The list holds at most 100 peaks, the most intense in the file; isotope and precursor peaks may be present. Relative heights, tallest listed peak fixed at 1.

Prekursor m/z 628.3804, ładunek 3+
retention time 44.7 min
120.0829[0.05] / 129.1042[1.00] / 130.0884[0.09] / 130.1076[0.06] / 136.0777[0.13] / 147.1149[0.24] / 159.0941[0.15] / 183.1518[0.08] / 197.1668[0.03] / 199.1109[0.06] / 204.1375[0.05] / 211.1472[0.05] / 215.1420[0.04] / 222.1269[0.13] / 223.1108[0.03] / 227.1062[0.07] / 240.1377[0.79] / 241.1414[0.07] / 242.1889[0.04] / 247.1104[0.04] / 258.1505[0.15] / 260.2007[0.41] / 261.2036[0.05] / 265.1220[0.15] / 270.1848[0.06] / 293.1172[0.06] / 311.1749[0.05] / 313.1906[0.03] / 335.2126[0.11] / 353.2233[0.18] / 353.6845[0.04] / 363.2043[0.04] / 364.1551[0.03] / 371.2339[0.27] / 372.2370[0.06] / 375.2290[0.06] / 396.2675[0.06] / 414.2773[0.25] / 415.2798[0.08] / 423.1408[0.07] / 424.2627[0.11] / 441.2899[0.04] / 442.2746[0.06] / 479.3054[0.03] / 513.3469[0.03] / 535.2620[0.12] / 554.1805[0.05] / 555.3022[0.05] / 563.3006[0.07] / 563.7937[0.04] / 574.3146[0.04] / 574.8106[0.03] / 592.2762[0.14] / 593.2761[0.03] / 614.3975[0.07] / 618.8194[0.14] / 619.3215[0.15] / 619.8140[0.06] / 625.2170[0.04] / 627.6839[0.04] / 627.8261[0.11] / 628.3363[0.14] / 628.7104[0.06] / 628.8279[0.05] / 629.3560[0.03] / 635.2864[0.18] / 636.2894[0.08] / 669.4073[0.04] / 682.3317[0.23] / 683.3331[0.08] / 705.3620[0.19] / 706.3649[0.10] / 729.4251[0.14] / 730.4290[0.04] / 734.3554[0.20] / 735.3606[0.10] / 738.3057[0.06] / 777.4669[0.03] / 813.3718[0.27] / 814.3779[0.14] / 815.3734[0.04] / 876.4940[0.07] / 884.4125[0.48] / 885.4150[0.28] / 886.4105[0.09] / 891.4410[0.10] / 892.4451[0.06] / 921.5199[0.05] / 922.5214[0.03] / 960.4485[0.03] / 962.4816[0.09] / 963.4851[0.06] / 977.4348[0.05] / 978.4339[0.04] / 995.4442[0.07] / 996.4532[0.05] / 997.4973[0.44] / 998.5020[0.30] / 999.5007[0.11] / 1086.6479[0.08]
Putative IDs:
  KNVVVEKPIFPTAAELK | 0.90
Modified residues: none; Formula: C88H147N21O24; Monoisotopic mass: 1882.0928 Da; Precursor error: +14.1 ppm
Peak annotations: 129.1042 -> y1-H2O; 260.2007 -> y2; 371.2339 -> y3-H2O; 147.1149 -> y1; 729.4251 -> y7; 424.2627 -> b4-NH3; 130.0884 -> y1-NH3; 876.4940 -> y8; 442.2746 -> y4-H2O; 372.2370 -> y3-H2O M+1; 130.1076 -> y1-H2O M+1; 261.2036 -> y2 M+1; 120.0829 -> imm(F); 242.1889 -> y2-H2O; 730.4290 -> y7 M+1; 669.4073 -> b6; 441.2899 -> b4
Probable second peptide in the scan: SFREDVPEGSYTVPLGK, charge 3, m/z 627.66; its peaks: 204.1375 -> y2; 414.2773 -> y4; 513.3469 -> y5; 614.3975 -> y6; 635.2864 -> b5; 734.3554 -> b6; 777.4669 -> y7; 921.5199 -> y9

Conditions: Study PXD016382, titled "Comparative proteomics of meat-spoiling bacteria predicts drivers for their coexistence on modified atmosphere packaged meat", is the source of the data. Conditions of this sample: material: bacterial cells; medium: meat simulation medium; time: exponential growth phase. Proteolysis was carried out with trypsin. Recorded with HCD fragmentation (instrument: Q Exactive HF-X).